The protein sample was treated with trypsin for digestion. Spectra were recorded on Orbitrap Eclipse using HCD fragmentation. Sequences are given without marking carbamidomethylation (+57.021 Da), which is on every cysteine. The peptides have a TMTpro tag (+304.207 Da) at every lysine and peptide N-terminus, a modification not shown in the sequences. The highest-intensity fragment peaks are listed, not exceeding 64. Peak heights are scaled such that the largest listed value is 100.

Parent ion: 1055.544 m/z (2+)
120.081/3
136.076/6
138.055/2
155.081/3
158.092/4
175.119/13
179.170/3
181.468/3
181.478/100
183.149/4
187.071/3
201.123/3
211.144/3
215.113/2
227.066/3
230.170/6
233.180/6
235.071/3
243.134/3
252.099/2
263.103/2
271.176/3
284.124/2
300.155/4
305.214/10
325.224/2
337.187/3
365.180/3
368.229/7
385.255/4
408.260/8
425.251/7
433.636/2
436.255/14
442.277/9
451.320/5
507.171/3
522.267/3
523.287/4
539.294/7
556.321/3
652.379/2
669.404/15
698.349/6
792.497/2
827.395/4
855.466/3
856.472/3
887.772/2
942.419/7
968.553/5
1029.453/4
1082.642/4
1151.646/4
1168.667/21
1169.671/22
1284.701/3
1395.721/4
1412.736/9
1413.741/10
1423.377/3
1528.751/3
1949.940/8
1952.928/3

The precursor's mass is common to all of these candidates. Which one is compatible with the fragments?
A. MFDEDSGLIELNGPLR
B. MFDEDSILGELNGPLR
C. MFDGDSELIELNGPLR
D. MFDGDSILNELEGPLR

MFDEDSILGELNGPLR, candidate B. b and y ions that find a matching peak: 12 for A, 14 for B, 8 for C and 6 for D.

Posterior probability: 0.99
Peak annotations:
ion	m/z
imm(F)	120.081
y1-NH3	158.092
y1	175.119
y2-NH3	271.176
int(LGE)	300.155
whole tag	305.214
y3-NH3	368.229
y3	385.255
a1	408.260
y4-NH3	425.251
b1	436.255
y4	442.277
int(FDED)	507.171
y5-NH3	539.294
y5	556.321
y6-NH3	652.379
y6	669.404
b3	698.349
b4	827.395
y8	855.466
y8 isotope	856.472
b5	942.419
y9	968.553
b6	1029.453
y11-NH3	1151.646
y11	1168.667
y11 isotope	1169.671
y13-NH3	1395.721
y13	1412.736
y13 isotope	1413.741